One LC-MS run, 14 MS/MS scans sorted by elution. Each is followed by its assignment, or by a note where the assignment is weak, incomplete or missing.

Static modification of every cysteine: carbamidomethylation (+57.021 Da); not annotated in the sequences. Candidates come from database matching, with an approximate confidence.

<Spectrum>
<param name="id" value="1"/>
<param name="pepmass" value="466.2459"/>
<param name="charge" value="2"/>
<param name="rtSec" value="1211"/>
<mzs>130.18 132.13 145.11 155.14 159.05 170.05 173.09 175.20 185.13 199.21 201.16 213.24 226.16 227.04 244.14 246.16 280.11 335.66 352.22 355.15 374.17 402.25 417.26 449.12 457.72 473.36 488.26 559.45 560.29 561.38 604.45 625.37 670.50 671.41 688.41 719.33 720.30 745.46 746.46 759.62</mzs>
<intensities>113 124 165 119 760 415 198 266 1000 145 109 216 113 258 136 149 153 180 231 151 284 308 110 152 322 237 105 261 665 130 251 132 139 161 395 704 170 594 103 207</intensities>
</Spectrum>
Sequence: ATAEAALER
Confidence: 95%
Mass error: +0.2 ppm; Matched intensity: 27%; Precursor neutral mass: 930.477 Da; Residues the ladder does not order: A1-T2, L7-E8
Assignments: y1 = 175.20; y3 = 417.26; y4 = 488.26; y5 = 559.45; y6 = 688.41; y7 = 759.62; b2 = 173.09; b3 = 244.14; y6-H2O = 670.50; y6-NH3 = 671.41; b2-H2O = 155.14; b3-H2O = 226.16; b4-H2O = 355.15; a2 = 145.11; precursor-H2O^2+ = 457.72

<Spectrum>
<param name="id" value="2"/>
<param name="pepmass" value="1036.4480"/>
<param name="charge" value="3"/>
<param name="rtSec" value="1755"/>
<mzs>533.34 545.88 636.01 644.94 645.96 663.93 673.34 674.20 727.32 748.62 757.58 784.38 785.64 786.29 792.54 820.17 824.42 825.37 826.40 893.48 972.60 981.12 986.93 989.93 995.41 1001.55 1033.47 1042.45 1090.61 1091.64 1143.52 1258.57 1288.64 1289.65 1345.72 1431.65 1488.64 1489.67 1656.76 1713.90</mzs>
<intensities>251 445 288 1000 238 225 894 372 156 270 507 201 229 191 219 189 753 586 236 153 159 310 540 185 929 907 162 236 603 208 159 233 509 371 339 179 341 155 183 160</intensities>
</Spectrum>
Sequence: not identified
Precursor neutral mass: 3106.322 Da

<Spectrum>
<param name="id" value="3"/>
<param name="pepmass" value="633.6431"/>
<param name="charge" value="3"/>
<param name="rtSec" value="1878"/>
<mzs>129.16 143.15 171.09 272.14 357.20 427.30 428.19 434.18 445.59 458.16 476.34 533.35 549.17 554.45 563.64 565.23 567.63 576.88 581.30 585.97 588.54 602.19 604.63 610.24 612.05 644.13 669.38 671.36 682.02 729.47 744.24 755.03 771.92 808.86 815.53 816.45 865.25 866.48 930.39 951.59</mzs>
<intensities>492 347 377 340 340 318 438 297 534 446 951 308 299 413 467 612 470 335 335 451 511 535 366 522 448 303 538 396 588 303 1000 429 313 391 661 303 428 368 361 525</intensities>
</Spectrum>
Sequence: unidentified
Precursor neutral mass: 1897.907 Da

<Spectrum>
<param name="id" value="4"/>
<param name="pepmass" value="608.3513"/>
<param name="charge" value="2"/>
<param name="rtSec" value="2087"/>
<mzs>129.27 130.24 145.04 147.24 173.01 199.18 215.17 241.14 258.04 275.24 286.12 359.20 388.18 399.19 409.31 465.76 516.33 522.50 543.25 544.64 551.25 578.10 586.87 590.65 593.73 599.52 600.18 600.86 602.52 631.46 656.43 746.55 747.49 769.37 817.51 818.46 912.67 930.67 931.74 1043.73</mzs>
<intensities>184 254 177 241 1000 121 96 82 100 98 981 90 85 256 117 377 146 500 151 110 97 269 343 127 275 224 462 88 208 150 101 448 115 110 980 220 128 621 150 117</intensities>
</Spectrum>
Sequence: GADLTIEQIKK
Confidence: 60%
Other contenders: another sequence or form (confidence 40%)
Precursor neutral mass: 1214.688 Da
Assignments: y1 = 147.24; y2 = 275.24; y3 = 388.18; y4 = 516.33; y9^2+ = 544.64; y1-NH3 = 130.24; b2 or y1-H2O = 129.27; precursor-H2O^2+ = 599.52

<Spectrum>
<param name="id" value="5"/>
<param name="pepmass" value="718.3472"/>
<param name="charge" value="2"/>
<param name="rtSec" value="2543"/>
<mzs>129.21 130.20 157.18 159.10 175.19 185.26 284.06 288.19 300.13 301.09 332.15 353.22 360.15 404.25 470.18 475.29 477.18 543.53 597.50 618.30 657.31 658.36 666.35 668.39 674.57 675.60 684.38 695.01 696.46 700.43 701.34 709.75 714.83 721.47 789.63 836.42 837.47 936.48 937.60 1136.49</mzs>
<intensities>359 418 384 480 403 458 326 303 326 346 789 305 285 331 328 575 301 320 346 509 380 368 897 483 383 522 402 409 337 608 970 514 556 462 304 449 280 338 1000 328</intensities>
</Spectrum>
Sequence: LADAQTDFVANDR
Confidence: 95%
Mass error: +4.1 ppm; Matched intensity: 33%; Precursor neutral mass: 1434.680 Da; Residues the ladder does not order: L1-A2, A4-Q5, F8-V9, N11-D12
Assignments: y1 = 175.19; y3 = 404.25; y4 = 475.29; y6 = 721.47; y7 = 836.42; y8 = 937.60; y10 = 1136.49; b2 = 185.26; b3 = 300.13; b4-H2O = 353.22; a2 or y1-H2O = 157.18; precursor-H2O^2+ = 709.75; y7 13C = 837.47

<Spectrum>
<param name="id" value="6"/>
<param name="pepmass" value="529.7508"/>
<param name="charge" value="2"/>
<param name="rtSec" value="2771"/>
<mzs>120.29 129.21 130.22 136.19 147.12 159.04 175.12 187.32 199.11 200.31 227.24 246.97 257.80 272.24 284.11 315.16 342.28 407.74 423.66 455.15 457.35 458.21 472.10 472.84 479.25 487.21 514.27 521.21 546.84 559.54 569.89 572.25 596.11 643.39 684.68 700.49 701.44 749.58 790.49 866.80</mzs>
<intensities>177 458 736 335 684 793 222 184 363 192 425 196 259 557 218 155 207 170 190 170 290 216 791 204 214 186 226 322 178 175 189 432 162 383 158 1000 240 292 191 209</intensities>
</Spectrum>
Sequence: DGWKDFYK
Confidence: 95%
Mass error: +0.1 ppm; Matched intensity: 41%; Precursor neutral mass: 1057.487 Da; Residues the ladder does not order: D1-W3
Assignments: y1 = 147.12; y3 = 457.35; y4 = 572.25; y5 = 700.49; b4 = 487.21; b6 = 749.58; y1-H2O = 129.21; precursor-H2O^2+ = 521.21; immonium F = 120.29; immonium Y = 136.19; immonium W = 159.04; y5 13C = 701.44

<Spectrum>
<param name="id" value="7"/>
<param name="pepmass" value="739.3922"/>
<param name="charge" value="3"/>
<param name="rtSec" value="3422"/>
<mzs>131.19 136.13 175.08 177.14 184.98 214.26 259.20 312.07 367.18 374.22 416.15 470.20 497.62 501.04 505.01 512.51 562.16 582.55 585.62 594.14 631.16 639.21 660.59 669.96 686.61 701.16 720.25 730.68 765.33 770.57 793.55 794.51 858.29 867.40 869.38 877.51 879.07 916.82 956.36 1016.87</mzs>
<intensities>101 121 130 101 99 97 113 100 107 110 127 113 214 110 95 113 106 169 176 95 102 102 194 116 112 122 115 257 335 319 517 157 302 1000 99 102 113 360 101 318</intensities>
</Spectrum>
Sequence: LASLVFGQYDQNVAHIERR
Confidence: 98%
Mass error: +2.2 ppm; Matched intensity: 46%; Precursor neutral mass: 2215.155 Da; Residues the ladder does not order: L1-A2, S3-L4, Y9-D10, Q11-I16, E17-R18
Assignments: y1 = 175.08; y9^2+ = 562.16; y11^2+ = 701.16; y12^2+ = 765.33; y13^2+ = 793.55; y14^2+ = 867.40; y15^2+ = 916.82; y17^2+ = 1016.87; b2 = 184.98; b16^2+ = 879.07; b4-H2O = 367.18; immonium Y = 136.13

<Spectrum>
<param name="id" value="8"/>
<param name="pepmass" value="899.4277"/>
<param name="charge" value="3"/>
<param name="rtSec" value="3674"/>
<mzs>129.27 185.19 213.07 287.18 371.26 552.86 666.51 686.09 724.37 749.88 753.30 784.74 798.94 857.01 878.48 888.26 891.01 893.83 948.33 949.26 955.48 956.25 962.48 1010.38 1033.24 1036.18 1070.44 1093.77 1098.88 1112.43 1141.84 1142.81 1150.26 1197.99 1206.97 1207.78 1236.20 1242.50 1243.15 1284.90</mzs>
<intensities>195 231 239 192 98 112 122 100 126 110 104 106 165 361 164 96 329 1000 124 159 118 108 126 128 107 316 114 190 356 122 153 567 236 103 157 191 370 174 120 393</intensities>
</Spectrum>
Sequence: KPGDIDFWVVRENTEGEYSNAGGR
Confidence: 90%
Mass error: -0.5 ppm; Matched intensity: 29%; Precursor neutral mass: 2695.261 Da; Residues the ladder does not order: W8-E17, Y18-S19, N20-R24
Assignments: y7 = 724.37; y17^2+ = 962.48; y18^2+ = 1036.18; y19^2+ = 1093.77; y20^2+ = 1150.26; y21^2+ = 1207.78; y22^2+ = 1236.20; y23^2+ = 1284.90; y23^3+ = 857.01; b19^2+ = 1112.43

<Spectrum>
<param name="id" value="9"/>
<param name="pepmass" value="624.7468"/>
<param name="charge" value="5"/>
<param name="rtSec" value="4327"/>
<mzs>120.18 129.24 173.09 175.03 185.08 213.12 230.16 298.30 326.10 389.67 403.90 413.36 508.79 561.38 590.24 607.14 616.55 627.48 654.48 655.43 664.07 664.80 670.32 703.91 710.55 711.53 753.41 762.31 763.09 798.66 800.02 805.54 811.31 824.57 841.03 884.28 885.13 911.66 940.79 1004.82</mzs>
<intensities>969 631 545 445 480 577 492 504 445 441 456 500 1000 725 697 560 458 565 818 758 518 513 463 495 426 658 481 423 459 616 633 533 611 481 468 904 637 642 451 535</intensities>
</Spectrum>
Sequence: none found
Precursor neutral mass: 3118.698 Da

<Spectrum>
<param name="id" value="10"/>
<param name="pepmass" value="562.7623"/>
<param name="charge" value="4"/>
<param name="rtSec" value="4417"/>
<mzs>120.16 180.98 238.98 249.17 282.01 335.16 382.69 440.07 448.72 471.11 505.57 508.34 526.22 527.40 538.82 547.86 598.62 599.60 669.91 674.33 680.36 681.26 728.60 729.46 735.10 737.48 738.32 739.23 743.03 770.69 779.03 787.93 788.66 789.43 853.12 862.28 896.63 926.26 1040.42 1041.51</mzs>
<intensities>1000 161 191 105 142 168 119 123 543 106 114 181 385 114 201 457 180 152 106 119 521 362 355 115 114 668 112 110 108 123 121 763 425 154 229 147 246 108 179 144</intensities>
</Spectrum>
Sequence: unidentified
Precursor neutral mass: 2247.020 Da

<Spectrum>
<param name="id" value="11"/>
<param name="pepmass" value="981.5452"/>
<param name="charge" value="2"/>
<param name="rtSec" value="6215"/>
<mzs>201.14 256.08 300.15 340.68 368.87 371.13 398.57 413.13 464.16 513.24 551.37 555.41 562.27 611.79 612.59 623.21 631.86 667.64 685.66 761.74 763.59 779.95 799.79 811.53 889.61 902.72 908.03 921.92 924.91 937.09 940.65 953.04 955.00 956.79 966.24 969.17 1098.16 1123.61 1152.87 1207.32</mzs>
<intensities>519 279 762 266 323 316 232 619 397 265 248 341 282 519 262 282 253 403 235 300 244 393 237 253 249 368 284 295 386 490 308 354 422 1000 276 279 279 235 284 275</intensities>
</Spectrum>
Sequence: SLVIVADGTVELTLSGPYK
Confidence: 65%
Other contenders: another sequence or form (confidence 35%)
Precursor neutral mass: 1961.076 Da
Assignments: y4 = 464.16; y5 = 551.37; y11 = 1207.32; b2 = 201.14; b3 = 300.15; b4 = 413.13

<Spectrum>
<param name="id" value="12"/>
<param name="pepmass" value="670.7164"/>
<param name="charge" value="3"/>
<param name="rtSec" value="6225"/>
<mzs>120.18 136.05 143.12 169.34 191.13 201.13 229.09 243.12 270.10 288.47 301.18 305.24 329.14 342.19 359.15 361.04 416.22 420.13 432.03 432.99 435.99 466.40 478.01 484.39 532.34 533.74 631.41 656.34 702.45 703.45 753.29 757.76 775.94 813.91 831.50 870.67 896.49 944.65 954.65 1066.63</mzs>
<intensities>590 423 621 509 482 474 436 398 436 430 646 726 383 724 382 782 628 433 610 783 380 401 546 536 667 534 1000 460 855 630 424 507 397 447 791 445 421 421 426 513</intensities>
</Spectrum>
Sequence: LSSLQPMLPVLEAVVQTGK
Confidence: 90%
Mass error: +2.1 ppm; Matched intensity: 33%; Precursor neutral mass: 2009.127 Da; Residues the ladder does not order: L1-S2, S3-P9, V15-Q16, T17-K19
Assignments: y3 = 305.24; y5 = 532.34; y6 = 631.41; y7 = 702.45; y8 = 831.50; y9 = 944.65; b2 = 201.13; b9^2+ = 484.39; b10 = 1066.63; b10^2+ = 533.74; y8^2+ or y4-NH3 = 416.22

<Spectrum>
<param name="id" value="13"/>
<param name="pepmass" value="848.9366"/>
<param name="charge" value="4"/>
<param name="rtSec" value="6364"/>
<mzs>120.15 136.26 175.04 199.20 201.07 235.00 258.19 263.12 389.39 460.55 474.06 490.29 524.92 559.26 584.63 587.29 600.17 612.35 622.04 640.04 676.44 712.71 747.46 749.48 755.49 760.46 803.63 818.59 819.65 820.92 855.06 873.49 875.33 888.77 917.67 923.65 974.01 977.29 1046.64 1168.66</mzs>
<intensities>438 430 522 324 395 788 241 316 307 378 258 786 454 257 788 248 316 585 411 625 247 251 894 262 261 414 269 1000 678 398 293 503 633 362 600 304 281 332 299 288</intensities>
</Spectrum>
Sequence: none found
Precursor neutral mass: 3391.717 Da

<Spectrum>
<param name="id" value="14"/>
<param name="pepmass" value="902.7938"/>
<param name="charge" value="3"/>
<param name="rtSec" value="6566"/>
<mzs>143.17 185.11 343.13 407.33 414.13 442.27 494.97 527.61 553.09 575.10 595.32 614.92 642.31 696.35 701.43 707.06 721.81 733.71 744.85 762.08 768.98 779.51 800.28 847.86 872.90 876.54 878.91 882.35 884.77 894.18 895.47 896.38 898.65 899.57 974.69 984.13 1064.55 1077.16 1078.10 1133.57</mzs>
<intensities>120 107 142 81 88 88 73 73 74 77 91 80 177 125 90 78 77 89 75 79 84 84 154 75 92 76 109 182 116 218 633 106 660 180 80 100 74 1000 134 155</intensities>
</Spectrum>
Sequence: GLGDVLPTWENEAFLVLEEFGKDK
Confidence: 60%
Other contenders: another sequence or form (confidence 40%)
Precursor neutral mass: 2705.360 Da
Assignments: y9 = 1064.55; y15^2+ = 884.77; y19^2+ = 1133.57; b4 = 343.13; b5 = 442.27; a2 = 143.17

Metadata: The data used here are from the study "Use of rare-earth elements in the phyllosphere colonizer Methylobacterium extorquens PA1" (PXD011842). Organism: Methylorubrum extorquens PA1. Conditions of this sample: strain: PA1; material: bacterial cells. Proteolysis was carried out with trypsin. Data were collected with HCD fragmentation on Orbitrap Fusion. The fragment scans are low resolution (about ±0.5 m/z).